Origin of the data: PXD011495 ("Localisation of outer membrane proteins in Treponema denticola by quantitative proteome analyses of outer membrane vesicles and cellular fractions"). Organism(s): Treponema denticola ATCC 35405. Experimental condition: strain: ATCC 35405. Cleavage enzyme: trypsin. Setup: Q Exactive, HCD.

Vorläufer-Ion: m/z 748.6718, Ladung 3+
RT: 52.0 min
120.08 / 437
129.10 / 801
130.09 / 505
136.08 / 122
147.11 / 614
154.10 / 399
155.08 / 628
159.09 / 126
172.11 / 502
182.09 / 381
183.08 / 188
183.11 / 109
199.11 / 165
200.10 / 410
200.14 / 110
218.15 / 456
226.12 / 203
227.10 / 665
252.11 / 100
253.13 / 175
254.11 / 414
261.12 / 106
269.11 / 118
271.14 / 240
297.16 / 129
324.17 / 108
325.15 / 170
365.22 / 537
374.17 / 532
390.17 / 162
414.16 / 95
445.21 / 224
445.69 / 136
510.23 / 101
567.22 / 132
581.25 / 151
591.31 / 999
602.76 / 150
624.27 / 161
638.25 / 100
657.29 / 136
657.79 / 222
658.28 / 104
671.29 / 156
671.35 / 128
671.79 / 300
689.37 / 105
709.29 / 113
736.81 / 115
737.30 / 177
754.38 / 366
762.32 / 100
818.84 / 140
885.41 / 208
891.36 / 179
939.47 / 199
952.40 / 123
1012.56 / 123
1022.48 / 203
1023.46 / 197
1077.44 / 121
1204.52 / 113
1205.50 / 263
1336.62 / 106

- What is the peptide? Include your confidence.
  QAAAGENHEWQHMYPEFAK, probability 0.99

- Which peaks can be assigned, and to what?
  immonium F 120.08 | y1-H2O 129.10 | y1-NH3 130.09 | immonium Y 136.08 | y1 147.11 | immonium W 159.09 | a2 172.11 | b2-H2O 182.09 | b2-NH3 183.08 | y3 2+ 183.11 | internal-PE-CO 199.11 | b2 200.10 | y2-H2O 200.14 | y2 218.15 | internal-PE 227.10 | internal-NH 252.11 | b3-H2O 253.13 | b3-NH3 254.11 | internal-YP 261.12 | internal-HM 269.11 | b3 271.14 | b4-H2O 324.17 | b4-NH3 325.15 | y3 365.22 | internal-PEF 374.17 | internal-YPE 390.17 | internal-PEFA 445.21 | b9-H2O 2+ 445.69 | b6-H2O 510.23 | internal-HEWQ 581.25 | y5 591.31 | b11-H2O 2+ 602.76 | b7-H2O 624.27 | b12-H2O 2+ 671.29 | b12-NH3 2+ 671.79 | b13-H2O 2+ 736.81 | b13-NH3 2+ 737.30 | y6 754.38 | b8-NH3 762.32 | b14-NH3 2+ 818.84 | y7 885.41 | b9-NH3 891.36 | y8 1022.48 | b10-NH3 1077.44 | b11-H2O 1204.52 | b11-NH3 1205.50 | y10 1336.62